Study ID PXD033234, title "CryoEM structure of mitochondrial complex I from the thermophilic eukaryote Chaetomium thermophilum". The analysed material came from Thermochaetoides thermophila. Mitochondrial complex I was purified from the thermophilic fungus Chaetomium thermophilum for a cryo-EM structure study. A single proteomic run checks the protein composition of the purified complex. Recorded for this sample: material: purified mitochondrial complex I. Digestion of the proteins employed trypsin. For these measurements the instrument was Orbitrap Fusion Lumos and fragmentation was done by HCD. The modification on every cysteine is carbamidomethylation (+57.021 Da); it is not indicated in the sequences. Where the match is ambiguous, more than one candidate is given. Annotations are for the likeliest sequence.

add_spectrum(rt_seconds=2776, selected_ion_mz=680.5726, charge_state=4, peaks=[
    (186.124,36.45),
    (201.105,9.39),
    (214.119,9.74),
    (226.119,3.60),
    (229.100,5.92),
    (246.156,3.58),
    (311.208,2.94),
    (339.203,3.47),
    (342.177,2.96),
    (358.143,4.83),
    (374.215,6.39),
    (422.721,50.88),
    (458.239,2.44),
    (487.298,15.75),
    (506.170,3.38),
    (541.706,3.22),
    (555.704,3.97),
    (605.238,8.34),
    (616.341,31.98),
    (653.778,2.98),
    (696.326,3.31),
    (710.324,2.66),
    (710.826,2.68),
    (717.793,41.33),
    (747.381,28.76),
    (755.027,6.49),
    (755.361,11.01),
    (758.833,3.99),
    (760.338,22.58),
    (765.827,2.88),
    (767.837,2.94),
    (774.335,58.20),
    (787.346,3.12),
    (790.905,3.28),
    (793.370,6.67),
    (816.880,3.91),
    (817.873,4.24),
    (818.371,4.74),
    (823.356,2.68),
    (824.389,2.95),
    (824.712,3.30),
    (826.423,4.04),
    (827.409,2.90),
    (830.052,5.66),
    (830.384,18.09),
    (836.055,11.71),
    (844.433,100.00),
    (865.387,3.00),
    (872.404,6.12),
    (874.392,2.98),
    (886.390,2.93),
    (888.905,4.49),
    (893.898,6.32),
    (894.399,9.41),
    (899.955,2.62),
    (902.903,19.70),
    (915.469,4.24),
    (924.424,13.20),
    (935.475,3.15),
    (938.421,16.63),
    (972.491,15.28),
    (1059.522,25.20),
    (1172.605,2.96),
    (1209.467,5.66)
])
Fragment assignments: 844.433 = y7, 422.721 = y7^2, 186.124 = a2, 616.341 = y5, 747.381 = y6, 1059.522 = y10, 487.298 = y4, 972.491 = y9, 214.119 = b2, 201.105 = internal PM-CO, 374.215 = y3, 229.100 = internal PM, 1209.467 = b11, 358.143 = internal PME, 915.469 = y8, 826.423 = y7-H2O, 226.119 = internal PAG, 246.156 = y2, 339.203 = internal PAGL, 1172.605 = y11, 342.177 = b3, 827.409 = y7-NH3, 458.239 = y8^2
Call: NVQDGSEENVVPAGLISGAPMELQAR, carrying a calcium ion in place of two protons (+37.947 Da) at an undetermined site
Conf.: 90%
Observed mass: 2718.261 Da